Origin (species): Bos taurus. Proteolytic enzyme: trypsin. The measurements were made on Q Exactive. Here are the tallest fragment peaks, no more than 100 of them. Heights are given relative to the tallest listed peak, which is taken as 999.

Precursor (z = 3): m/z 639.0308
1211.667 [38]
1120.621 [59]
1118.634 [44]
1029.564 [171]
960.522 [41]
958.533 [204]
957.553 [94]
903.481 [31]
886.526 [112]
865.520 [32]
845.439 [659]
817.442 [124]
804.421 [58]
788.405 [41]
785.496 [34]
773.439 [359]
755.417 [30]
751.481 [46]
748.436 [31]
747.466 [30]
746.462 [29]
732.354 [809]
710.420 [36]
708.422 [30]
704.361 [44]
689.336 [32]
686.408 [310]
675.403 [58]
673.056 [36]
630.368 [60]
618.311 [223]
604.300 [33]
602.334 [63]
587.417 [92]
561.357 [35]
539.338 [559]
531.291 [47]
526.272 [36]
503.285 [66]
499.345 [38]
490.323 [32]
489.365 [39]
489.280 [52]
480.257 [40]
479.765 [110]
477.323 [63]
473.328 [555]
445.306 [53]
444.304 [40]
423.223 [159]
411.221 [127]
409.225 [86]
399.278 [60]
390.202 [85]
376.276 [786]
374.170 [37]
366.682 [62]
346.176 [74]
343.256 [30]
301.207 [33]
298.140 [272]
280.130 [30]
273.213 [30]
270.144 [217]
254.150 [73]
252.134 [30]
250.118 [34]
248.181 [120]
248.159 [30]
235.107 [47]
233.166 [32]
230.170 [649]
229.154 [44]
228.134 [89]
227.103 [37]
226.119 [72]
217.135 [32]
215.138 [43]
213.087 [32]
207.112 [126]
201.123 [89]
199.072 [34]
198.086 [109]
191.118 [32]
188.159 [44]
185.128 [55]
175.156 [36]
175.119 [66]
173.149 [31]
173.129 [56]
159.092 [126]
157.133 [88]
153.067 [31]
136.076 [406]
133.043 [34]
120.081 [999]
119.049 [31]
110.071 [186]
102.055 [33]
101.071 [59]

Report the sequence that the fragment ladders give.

Precursor at m/z 639.0308 and 3+, hence neutral mass 1914.071 Da.

y ladder from the C-terminus, baseline water + proton = 19.018:
y1 376.276: +357.258 = K(+229.16)
y2 539.338: +163.062 = Y
y3 686.408: +147.070 = F
y4 773.439: +87.031 = S
y5 886.526: +113.087 = L/I
y6 957.553: +71.027 = A
MH+ exceeds the last y ion by 957.52, corresponding to a gap of unknown composition

The b-ion series, read from the N-terminus, with a start of 1.007 (one proton):
b1 390.202: +389.195 = C(+57.02) with the terminal +229.16
b2 503.285: +113.083 = L/I
b3 618.311: +115.026 = D
b4 732.354: +114.043 = N
b5 845.439: +113.085 = L/I
b7 1029.564: +184.125 = a gap that could be A + L/I

Given the precursor mass, the b ion at 845.439 and the y ion at 957.553 break bonds that are 113.09 apart: L/I

So the match is (+229.16)-C(+57.02)LDNILALSFYK(+229.16), and its mass works out to 1914.069 Da. Note that the steps do not separate L from I.

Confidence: firm
Peak assignments: 120.081 (imm. F), 133.043 (imm. C(cam)), 136.076 (imm. Y), 157.133 (int(LA-CO)), 173.129 (int(LS-CO)), 185.128 (int(LA)), 201.123 (int(LS)), 207.112 (int(SF-CO)), 228.134 (int(NI)), 230.170 (cleaved tag), 235.107 (int(SF)), 376.276 (y1+), 390.202 (b1+), 503.285 (b2+), 539.338 (y2+), 618.311 (b3+), 686.408 (y3+), 704.361 (a4+), 732.354 (b4+), 773.439 (y4+), 817.442 (a5+), 845.439 (b5+), 886.526 (y5+), 957.553 (y6+), 1029.564 (b7+), 1211.667 (b9-H2O+)